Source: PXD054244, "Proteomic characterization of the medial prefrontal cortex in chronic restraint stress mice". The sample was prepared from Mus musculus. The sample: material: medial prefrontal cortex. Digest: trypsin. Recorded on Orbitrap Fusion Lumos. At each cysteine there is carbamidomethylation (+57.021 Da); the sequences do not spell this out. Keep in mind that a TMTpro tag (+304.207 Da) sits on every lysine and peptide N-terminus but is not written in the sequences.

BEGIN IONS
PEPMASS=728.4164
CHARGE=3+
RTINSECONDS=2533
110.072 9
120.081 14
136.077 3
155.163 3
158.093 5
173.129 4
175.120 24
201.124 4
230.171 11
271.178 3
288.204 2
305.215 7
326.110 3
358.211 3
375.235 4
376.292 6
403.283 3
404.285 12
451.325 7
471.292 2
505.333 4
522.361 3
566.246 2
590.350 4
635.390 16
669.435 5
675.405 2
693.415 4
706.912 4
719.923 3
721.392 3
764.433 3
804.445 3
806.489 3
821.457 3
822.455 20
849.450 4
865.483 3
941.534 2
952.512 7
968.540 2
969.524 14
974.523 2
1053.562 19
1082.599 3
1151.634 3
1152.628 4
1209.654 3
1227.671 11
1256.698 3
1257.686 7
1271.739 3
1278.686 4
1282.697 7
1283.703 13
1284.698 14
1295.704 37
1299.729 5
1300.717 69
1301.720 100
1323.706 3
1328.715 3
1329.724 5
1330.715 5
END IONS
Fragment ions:
* 110.072 = immonium H
* 120.081 = immonium F
* 305.215 = whole tag
* 451.325 = y1
* 505.333 = a2
* 522.361 = y2
* 590.350 = b3
* 669.435 = y3
* 721.392 = b4
* 806.489 = y4
* 821.457 = a5
* 849.450 = b5
Call: DLGMQVTSQIHFAK - fairly confident
Molecular formula: C85[13C]14H161N21[15N]4O27S; Calculated mass: 2182.2066 Da; Precursor mass error: +9.5 ppm; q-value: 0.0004; Source protein: Mitochondrial protein C2orf69 homolog (Q9D9H8); Taxon: Mus musculus; Order taken from the database: D1-G3, V6-I10
Looks chimeric with: VTSTEFISLR, charge 2, m/z 728.92; its peaks: y1 175.120, y2 288.204, y3 375.235, y5 635.390, b4 693.415, y6 764.433, b5 822.455, y7 865.483, y8 952.512, b6 969.524, y9 1053.562